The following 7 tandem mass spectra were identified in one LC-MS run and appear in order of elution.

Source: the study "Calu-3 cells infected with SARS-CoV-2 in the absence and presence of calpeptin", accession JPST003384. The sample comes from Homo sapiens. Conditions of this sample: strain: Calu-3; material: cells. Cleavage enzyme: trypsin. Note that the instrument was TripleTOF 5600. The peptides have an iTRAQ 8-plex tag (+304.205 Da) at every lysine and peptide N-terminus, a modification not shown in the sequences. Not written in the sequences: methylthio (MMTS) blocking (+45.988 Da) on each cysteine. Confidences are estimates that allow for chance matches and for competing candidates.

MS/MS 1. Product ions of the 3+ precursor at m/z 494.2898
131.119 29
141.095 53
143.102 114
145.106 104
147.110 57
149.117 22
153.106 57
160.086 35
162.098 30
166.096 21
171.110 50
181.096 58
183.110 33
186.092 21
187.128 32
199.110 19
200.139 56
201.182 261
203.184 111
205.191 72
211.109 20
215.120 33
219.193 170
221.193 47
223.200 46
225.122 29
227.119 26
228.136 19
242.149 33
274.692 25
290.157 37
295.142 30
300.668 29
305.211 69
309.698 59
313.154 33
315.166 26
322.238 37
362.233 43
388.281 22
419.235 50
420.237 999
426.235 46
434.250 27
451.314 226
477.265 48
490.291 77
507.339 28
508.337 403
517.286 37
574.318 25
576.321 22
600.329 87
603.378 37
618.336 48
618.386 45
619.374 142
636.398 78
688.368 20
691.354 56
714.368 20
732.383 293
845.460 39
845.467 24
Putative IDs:
1. DPTNLQGK (0.98)
Chemical formula: C50[13C]14H109N17[15N]2O20 | Share of listed intensity explained: 52% | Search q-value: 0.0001
Fragment ions: 420.237 b(1), 508.337 y(2), 732.383 b(4), 451.314 y(1), 619.374 y(3)-NH3, 600.329 b(3)-H2O, 636.398 y(3), 305.211 whole tag, 618.336 b(3), 426.235 internal-PTNL, 618.386 y(3)-H2O, 517.286 b(2), 242.149 internal-LQ, 845.467 b(5), 714.368 b(4)-H2O

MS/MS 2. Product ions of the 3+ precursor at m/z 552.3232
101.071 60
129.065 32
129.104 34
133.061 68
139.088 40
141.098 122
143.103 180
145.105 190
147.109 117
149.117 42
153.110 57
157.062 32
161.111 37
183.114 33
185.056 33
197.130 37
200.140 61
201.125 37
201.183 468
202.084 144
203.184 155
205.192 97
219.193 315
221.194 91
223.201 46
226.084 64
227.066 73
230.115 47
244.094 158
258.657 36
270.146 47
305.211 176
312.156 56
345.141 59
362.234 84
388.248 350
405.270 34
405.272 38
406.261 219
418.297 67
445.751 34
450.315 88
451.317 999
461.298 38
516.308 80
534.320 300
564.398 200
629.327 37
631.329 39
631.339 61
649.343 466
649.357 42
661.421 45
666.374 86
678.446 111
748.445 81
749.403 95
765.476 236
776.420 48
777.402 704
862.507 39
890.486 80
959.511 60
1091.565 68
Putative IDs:
1. TQDQISNIK (0.99)
Chemical formula: C57[13C]14H123N19[15N]2O23 | Share of listed intensity explained: 55% | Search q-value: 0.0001
Fragment ions: 451.317 y(1), 777.402 b(4), 649.343 b(3), 534.320 b(2), 765.476 y(4), 406.261 b(1), 564.398 y(2), 305.211 whole tag, 244.094 internal-QD, 202.084 internal-SN, 678.446 y(3), 749.403 a(4), 748.445 y(4)-NH3, 890.486 b(5), 516.308 b(2)-H2O, 1091.565 b(7), 631.339 b(3)-H2O, 101.071 immonium Q, 959.511 b(6)-H2O, 661.421 y(3)-NH3, 201.125 internal-IS, 183.114 internal-IS-H2O

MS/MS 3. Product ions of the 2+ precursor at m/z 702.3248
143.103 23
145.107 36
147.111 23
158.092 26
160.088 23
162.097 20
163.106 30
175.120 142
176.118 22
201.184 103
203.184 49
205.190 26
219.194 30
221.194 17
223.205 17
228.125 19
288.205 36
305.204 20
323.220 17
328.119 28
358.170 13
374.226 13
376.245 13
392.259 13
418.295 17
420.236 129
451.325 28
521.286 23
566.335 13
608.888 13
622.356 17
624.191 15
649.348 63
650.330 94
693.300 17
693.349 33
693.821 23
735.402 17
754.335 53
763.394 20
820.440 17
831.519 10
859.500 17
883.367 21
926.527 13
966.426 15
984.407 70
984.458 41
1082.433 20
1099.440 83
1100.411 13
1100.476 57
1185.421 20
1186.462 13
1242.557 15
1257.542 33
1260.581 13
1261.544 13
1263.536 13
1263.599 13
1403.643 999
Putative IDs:
1. DTEITCSER (0.99)
Chemical formula: C48[13C]7H94N15[15N]O22S2 | Share of listed intensity explained: 58% | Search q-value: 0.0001
Fragment ions: 1403.643 prec, 175.120 y(1), 420.236 b(1), 650.330 b(3), 984.407 y(8), 1100.476 b(7), 754.335 y(6), 158.092 y(1)-NH3, 521.286 b(2), 693.821 prec-NH3^2, 883.367 y(7)

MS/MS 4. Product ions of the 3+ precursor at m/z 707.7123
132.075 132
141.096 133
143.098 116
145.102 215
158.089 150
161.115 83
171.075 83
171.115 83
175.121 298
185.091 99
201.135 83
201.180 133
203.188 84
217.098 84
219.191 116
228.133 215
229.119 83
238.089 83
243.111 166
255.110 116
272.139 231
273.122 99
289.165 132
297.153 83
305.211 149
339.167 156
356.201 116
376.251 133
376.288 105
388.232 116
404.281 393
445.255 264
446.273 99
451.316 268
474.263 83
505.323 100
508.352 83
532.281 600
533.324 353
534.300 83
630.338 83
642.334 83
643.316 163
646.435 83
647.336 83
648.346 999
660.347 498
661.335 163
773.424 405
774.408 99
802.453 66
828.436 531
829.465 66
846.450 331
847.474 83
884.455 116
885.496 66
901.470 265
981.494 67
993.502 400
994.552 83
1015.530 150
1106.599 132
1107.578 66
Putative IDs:
1. VEDPTFLNQLQSGVNR (0.99)
Chemical formula: C85[13C]7H149N26[15N]O30 | Share of listed intensity explained: 65% | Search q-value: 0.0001
Fragment ions: 648.346 b(3), 532.281 y(5), 828.436 b(5)-H2O, 660.347 y(6), 773.424 y(7), 993.502 b(6), 404.281 b(1), 533.324 b(2), 846.450 b(5), 175.121 y(1), 901.470 y(8), 445.255 y(4), 272.139 y(2)-NH3, 228.133 internal-LN, 243.111 internal-NQ, 643.316 y(6)-NH3, 1015.530 y(9), 305.211 whole tag, 1106.599 b(7), 289.165 y(2), 388.232 y(3), 884.455 y(8)-NH3, 376.288 a(1), 505.323 a(2), 630.338 b(3)-H2O, 642.334 y(6)-H2O

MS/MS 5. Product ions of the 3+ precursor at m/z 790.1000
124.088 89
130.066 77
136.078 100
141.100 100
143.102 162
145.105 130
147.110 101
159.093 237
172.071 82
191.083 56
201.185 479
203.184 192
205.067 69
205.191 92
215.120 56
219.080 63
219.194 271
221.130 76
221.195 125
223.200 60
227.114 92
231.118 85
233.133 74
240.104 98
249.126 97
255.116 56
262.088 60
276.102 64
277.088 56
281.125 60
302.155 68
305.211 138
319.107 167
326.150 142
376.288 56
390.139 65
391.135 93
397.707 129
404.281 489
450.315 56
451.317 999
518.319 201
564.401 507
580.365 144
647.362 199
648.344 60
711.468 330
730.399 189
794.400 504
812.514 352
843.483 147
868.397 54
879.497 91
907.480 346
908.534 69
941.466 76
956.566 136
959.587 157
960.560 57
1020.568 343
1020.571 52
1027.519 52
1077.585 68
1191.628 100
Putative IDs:
1. VNEM[Oxidation]IIGGGM[Oxidation]AFTFLK (0.95)
Chemical formula: C93[13C]14H174N24[15N]2O29S2 | Share of listed intensity explained: 54% | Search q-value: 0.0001
Fragment ions: 451.317 y(1), 564.401 y(2), 794.400 b(4), 404.281 b(1), 812.514 y(4), 907.480 b(5), 711.468 y(3), 518.319 b(2), 647.362 b(3), 730.399 b(4)-CH4SO, 319.107 internal-GGGM[Oxidation], 959.587 y(5), 843.483 b(5)-CH4SO, 305.211 whole tag, 956.566 b(6)-CH4SO, 1191.628 b(9), 172.071 internal-GGG, 1077.585 b(7), 276.102 internal-GM[Oxidation]A, 219.080 internal-M[Oxidation]A, 376.288 a(1), 191.083 internal-M[Oxidation]A-CO, 1020.571 b(6)

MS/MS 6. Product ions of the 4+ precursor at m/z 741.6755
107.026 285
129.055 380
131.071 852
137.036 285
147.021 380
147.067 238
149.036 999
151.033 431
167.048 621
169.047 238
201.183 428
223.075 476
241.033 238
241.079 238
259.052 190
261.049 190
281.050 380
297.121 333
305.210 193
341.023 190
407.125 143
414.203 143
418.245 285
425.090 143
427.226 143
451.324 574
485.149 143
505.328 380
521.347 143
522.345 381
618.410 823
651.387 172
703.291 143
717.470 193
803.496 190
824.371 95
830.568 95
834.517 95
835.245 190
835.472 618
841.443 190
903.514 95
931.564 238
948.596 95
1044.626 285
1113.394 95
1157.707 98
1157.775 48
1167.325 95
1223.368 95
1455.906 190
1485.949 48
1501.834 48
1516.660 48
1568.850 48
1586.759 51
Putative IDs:
1. TVLGQQILGQLDSSSLALPSEAK (0.90)
Chemical formula: C116[13C]14H223N33[15N]2O42 | Share of listed intensity explained: 29% | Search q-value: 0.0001
Fragment ions: 618.410 b(3), 835.472 y(5), 451.324 y(1), 505.328 b(2), 418.245 y(5)^2, 1044.626 b(7), 931.564 b(6), 305.210 whole tag, 803.496 b(5), 1455.906 b(11), 651.387 y(3), 427.226 internal-LGQQ, 1157.707 b(8)

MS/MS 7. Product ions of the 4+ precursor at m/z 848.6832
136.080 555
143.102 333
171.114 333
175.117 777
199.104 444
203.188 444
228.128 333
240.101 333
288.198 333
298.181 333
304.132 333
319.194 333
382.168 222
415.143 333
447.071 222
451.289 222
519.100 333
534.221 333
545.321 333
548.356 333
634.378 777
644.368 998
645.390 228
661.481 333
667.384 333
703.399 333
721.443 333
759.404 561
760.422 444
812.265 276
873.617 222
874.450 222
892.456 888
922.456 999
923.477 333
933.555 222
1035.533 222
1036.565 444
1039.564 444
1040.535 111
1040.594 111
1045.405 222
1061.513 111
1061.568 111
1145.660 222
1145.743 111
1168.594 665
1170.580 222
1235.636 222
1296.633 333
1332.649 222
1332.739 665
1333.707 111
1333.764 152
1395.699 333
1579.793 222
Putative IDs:
1. SELSGNFEQVIVGM[Oxidation]M[Oxidation]TPTVLYDVQELR (0.90)
Chemical formula: C141[13C]7H239N36[15N]O49S2 | Share of listed intensity explained: 46% | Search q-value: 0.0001
Fragment ions: 922.456 y(7), 644.368 y(5), 892.456 b(6), 175.117 y(1), 634.378 b(3), 1168.594 b(8), 1332.739 y(11), 759.404 y(6), 760.422 b(5)-H2O, 288.198 y(2), 304.132 internal-VGM[Oxidation], 703.399 b(4)-H2O, 1296.633 b(9), 1395.699 b(10), 874.450 b(6)-H2O, 1035.533 y(8), 1235.636 y(10)